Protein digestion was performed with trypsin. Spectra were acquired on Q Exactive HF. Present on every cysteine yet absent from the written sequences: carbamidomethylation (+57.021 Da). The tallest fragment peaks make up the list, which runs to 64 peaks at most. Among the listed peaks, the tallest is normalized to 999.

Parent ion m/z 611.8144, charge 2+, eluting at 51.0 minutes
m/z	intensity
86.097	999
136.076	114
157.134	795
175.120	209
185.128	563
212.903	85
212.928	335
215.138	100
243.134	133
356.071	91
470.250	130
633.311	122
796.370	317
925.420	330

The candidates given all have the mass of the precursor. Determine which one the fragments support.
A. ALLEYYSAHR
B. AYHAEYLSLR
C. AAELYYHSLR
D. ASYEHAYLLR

ALLEYYSAHR, option A. Per candidate, the matched b and y ions number 6 for A, 1 for B, 1 for C and 1 for D.

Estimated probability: 0.99
Assignments:
86.097 Imm-L/I
136.076 Imm-Y
157.134 a(2)
175.120 y(1)
185.128 b(2)
215.138 internal LE-28
243.134 internal LE
470.250 y(4)
633.311 y(5)
796.370 y(6)
925.420 y(7)